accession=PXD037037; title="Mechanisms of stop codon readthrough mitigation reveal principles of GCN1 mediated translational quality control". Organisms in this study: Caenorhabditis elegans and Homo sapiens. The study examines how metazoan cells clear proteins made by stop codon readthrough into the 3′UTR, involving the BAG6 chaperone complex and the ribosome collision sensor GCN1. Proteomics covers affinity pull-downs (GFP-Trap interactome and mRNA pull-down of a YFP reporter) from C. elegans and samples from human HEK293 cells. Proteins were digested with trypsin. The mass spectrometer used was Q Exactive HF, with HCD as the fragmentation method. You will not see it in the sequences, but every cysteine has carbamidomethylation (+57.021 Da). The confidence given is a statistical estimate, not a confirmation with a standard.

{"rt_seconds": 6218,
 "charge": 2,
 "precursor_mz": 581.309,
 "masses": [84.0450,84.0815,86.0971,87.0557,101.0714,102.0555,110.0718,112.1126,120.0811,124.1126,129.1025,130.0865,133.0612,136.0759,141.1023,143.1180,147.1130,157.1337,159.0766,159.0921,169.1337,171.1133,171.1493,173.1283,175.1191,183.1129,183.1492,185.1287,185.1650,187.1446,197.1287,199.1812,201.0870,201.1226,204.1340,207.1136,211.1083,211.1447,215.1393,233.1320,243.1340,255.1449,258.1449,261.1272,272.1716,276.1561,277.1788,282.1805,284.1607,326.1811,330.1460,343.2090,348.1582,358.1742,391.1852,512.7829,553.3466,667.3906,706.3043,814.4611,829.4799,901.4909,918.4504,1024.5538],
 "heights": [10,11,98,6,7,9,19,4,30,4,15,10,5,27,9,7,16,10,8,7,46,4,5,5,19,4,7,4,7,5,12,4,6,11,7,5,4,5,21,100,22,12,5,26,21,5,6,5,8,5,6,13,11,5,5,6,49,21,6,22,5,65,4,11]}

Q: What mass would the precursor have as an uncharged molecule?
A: Take the m/z, subtract 1.00728, multiply what remains by 2, and you get 1160.603 Da.

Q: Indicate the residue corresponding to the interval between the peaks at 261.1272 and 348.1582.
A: Observed difference: 87.0310. Matching residue: serine (S). Residue mass: 87.0320.

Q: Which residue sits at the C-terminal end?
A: That is arginine (R).

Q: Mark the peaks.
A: 175.1191: y1+; 272.1716: y2+; 343.2090: y3+; 553.3466: y5+; 277.1788: y5++; 667.3906: y6+; 814.4611: y7+; 901.4909: y8+; 261.1272: b2+; 348.1582: b3+; 255.1449: y2-NH3+; 326.1811: y3-NH3+; 197.1287: b2-CH4SO+; 284.1607: b3-CH4SO+; 330.1460: b3-H2O+; 233.1320: a2+; 157.1337: internal IA-CO; 173.1283: internal IS-CO; 183.1129: internal IS-H2O; 183.1492: internal PI-CO; 185.1287: internal IA; 201.1226: internal IS; 211.1447: internal PI; 282.1805: internal PIA; 86.0971: immonium L/I; 87.0557: immonium N; 120.0811: immonium F

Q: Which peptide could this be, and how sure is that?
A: M(+15.99)ISFNPIAPR (prob. 99%)

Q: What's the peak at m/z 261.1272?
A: The ion b2+ gives the peak at m/z 261.1272; it corresponds to the first 2 residues (MI), charge 1+.

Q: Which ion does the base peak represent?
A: m/z: 233.1320 | Ion: a2+ | Description: the first 2 residues (MI), charge 1+, minus CO